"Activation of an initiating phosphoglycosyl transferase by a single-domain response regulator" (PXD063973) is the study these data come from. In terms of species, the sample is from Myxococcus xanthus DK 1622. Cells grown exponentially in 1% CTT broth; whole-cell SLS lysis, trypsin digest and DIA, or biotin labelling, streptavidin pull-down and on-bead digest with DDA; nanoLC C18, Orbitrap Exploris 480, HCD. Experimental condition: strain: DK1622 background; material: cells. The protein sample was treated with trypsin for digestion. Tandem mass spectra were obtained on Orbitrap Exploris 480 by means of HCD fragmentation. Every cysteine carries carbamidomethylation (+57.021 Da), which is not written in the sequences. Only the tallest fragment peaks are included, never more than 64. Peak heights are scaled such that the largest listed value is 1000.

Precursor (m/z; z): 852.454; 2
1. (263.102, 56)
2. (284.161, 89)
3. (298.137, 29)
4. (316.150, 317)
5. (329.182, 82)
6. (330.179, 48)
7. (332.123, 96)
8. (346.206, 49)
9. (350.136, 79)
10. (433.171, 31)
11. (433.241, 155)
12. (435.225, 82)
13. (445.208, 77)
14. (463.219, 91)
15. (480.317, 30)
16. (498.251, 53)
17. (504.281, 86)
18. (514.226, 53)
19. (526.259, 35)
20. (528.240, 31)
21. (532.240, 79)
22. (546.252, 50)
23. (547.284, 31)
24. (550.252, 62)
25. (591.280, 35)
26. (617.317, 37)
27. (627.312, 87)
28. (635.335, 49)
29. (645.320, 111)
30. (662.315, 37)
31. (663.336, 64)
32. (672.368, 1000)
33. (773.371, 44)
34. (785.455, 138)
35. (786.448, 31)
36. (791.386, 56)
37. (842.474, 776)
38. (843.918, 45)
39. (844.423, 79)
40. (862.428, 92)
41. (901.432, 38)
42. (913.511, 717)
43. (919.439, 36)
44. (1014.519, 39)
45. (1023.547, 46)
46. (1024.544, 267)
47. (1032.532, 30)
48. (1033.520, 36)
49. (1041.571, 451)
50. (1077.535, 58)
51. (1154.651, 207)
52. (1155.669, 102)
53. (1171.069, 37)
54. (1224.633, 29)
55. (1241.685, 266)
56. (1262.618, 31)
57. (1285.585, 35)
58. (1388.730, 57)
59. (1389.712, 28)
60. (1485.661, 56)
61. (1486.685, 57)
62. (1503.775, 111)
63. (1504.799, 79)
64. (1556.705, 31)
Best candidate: TVDFSLQAGLPAASQAK [confident]
Modifications: none | Chemical formula: C75H122N20O25 | Theoretical neutral mass: 1702.8890 Da | Backbone bonds with an ion: 12 of 16 | Organism: Myxococcus xanthus | Order not fixed by the main ion series: T1-V2, P11-A12, Q15-K17
Matched peaks:
mz,ion
263.102,int. DF
298.137,b(3)-H2O
316.150,b(3)
329.182,y(3)-NH3
332.123,int. DFS-H2O
346.206,y(3)
350.136,int. DFS
433.241,y(4)
435.225,a(4)
445.208,b(4)-H2O
463.219,b(4)
504.281,y(5)
526.259,int. PAASQA
532.240,b(5)-H2O
550.252,b(5)
645.320,b(6)-H2O
663.336,b(6)
672.368,y(7)
785.455,y(8)
791.386,b(7)
842.474,y(9)
844.423,b(8)-H2O
862.428,b(8)
901.432,b(9)-H2O
913.511,y(10)
919.439,b(9)
1014.519,b(10)-H2O
1023.547,y(11)-H2O
1024.544,y(11)-NH3
1032.532,b(10)
1041.571,y(11)
1154.651,y(12)
1241.685,y(13)
1503.775,y(15)